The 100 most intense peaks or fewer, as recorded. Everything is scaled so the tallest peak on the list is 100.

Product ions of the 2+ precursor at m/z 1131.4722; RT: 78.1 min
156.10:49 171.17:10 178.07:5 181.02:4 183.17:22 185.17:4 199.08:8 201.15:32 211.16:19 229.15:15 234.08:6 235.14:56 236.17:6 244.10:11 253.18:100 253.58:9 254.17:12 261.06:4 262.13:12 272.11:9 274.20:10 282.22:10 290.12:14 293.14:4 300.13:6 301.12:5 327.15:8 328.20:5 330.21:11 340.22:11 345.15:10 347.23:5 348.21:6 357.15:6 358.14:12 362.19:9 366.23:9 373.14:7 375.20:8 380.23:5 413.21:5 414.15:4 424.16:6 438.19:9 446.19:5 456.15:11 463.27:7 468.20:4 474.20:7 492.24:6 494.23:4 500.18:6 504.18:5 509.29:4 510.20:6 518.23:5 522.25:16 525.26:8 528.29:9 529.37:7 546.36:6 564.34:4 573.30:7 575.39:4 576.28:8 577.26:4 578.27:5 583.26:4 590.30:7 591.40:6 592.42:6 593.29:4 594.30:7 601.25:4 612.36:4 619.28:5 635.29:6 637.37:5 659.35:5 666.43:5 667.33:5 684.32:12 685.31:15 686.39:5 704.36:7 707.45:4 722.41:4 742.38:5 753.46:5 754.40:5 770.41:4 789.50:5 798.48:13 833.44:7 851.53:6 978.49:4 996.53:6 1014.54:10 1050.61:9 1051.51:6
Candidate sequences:
* EVEC[+57.0215]TTYSEIC[+57.0215]TMEYLPH (50%)
* EVEC[+57.0215]TTYSEIC[+57.0215]TMEYIPH (50%)
Mass alone cannot separate the I and L versions.
Observed mass: 2260.930 Da
Ions assigned (first sequence): y1 at 156.10 | a2 at 201.15 | b2-H2O at 211.16 | b2 at 229.15 | y2-H2O at 235.14 | y2 at 253.18 | a3 at 330.21 | b3-H2O at 340.22 | y3-H2O at 348.21 | b3 at 358.14 | y3 at 366.23 | b4-H2O at 500.18 | b4 at 518.23 | b5-H2O at 601.25 | b5 at 619.28 | y6 at 789.50 | y8 at 1050.61 | y8 isotope at 1051.51

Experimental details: The proteins were cleaved with trypsin. MS/MS fragmentation: HCD. Low-resolution MS/MS; allow 0.5 m/z on fragment masses.